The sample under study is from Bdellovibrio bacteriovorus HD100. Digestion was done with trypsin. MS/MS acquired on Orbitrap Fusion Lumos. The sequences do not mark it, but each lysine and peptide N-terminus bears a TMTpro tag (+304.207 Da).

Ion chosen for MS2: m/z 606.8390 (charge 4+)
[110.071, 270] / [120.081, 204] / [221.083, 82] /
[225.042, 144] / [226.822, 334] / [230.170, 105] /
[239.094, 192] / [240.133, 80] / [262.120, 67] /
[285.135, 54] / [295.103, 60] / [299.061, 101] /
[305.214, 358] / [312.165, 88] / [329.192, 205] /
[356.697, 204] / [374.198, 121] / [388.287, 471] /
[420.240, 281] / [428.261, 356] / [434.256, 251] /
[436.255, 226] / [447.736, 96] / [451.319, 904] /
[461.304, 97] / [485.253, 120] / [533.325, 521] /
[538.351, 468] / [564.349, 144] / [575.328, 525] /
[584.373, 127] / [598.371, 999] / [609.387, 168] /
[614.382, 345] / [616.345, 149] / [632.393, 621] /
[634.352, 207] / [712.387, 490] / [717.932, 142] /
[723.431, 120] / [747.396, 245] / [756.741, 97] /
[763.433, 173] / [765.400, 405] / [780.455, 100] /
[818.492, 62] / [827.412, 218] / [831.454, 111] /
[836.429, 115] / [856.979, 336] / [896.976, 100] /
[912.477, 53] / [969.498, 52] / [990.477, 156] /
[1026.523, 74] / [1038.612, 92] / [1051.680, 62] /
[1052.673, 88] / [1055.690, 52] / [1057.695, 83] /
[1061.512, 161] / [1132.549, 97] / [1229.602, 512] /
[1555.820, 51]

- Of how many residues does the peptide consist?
  16 residues in total.

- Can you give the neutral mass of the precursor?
  2423.327 Da [(m/z − 1.00728) × 4].

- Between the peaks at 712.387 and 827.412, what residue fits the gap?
  The observed gap, 115.025, agrees with the residue mass of aspartate (D), 115.027.

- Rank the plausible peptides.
  DIVMKPAAYDHFVGPR [almost certain, 99%]

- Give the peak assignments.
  [(110.071, "immonium H"), (120.081, "immonium F"), (240.133, "internal PAA"), (285.135, "internal HF"), (305.214, "cleaved tag"), (312.165, "y3-NH3"), (329.192, "y3"), (356.697, "y6++"), (420.240, "b1"), (428.261, "y4"), (533.325, "b2"), (564.349, "internal MK"), (575.328, "y5"), (598.371, "b5++"), (614.382, "b3-H2O"), (632.393, "b3"), (712.387, "y6"), (717.932, "b8++"), (763.433, "b4"), (827.412, "y7"), (831.454, "y12++"), (856.979, "b10++"), (896.976, "y13++"), (990.477, "y8"), (1061.512, "y9"), (1132.549, "y10"), (1229.602, "y11")]
Apparently also in the isolation window: EPFSFGGANASK, 3+, precursor 607.33. Ions: y1 451.319, y2 538.351, y3 609.387, y4 723.431, b5 912.477, b6 969.498, b7 1026.523